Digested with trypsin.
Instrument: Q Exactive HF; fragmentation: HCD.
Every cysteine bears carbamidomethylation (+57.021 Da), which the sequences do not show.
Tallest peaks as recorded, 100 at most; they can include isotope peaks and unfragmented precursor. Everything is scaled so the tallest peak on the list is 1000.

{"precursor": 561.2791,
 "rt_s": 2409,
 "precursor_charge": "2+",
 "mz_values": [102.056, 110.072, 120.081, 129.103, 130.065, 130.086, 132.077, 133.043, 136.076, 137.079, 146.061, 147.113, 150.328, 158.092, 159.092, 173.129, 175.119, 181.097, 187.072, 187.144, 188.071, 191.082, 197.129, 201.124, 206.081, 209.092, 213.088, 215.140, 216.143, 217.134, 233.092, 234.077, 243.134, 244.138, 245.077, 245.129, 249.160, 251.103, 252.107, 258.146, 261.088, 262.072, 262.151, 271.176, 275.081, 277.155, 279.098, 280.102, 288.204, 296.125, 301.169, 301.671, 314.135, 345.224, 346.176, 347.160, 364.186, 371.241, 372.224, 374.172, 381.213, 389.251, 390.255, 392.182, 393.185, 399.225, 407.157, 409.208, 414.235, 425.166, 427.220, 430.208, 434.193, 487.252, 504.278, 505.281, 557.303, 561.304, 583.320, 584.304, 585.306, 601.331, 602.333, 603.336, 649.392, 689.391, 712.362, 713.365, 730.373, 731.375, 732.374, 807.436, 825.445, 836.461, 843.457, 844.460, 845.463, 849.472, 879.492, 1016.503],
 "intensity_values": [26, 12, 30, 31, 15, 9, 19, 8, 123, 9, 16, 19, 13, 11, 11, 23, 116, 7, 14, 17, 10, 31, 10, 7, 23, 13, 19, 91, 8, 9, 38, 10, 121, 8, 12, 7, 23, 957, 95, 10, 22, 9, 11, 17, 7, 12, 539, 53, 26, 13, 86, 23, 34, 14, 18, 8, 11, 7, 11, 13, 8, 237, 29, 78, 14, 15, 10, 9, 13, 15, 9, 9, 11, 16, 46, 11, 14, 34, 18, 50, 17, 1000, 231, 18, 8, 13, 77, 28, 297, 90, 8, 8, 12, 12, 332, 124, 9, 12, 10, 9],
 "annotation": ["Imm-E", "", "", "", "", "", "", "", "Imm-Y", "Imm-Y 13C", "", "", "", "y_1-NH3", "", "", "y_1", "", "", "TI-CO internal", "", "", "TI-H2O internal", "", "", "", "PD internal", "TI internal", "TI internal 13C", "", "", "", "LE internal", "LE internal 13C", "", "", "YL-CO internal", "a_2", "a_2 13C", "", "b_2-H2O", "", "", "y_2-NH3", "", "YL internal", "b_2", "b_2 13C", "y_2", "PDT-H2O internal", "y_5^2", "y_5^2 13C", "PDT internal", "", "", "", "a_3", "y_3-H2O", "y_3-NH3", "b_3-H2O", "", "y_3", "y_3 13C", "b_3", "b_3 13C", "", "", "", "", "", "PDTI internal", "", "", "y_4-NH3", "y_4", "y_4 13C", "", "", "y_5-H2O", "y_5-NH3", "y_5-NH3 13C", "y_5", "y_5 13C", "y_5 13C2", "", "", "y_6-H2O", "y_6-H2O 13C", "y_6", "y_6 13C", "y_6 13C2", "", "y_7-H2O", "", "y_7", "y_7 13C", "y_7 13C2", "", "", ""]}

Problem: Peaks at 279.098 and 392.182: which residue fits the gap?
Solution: The separation is 113.084, consistent with leucine or isoleucine (L/I) at residue mass 113.084.

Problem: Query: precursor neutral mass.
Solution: Take the m/z, subtract 1.00728, multiply what remains by 2, and you get 1120.544 Da.

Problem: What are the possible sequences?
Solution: DYLEPDTIR (confidence 99%)

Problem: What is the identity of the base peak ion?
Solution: You are looking at y_5 at m/z 601.331, which corresponds to the last 5 residues (PDTIR), charge 1+.

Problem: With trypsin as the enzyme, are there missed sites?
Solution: Missed cleavages: none.

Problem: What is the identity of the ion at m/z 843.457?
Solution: The signal at m/z 843.457 is annotated y_7: the last 7 residues (LEPDTIR), charge 1+.